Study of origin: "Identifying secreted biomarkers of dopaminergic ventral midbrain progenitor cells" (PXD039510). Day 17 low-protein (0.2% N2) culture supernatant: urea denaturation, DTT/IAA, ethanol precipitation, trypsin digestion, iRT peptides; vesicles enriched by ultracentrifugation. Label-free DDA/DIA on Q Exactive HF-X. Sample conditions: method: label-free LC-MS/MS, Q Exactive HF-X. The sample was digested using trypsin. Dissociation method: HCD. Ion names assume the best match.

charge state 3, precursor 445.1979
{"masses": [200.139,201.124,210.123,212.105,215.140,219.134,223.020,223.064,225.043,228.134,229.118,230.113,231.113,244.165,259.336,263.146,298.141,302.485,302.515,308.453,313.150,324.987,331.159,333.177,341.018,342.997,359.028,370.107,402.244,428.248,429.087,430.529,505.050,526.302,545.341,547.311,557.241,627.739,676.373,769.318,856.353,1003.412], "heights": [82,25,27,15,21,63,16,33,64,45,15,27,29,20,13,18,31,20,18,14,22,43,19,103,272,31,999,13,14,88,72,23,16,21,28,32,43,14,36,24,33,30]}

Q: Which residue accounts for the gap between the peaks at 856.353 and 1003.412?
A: Observed difference: 147.059. Matching residue: phenylalanine (F). Residue mass: 147.068.

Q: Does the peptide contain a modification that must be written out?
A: Yes, it has cysteinylation on C6.

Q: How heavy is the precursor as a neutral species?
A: 1332.572 Da, calculated as (m/z − 1.00728) × 3.

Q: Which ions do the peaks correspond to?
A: y3 +GEK at 333.177, y5 +TL at 547.311, y6 +C[Cysteinyl] at 769.318, y7 +S at 856.353, y8 +F at 1003.412, b3 +TTQ at 331.159, y4-H2O at 428.248, y9-H2O^2+ at 557.241, b3-H2O at 313.150

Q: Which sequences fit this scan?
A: TTQFSC[Cysteinyl]TLGEK, good, 90%

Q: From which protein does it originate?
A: Fatty acid-binding protein 5 (FABP5, Q01469), residues 62 to 72.

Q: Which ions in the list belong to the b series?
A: b3.

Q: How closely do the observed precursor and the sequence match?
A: The expected m/z is 445.1969, making the error +2.2 ppm.

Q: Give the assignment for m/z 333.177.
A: m/z 333.177 corresponds to y3, i.e. the last 3 residues (GEK), charge 1+.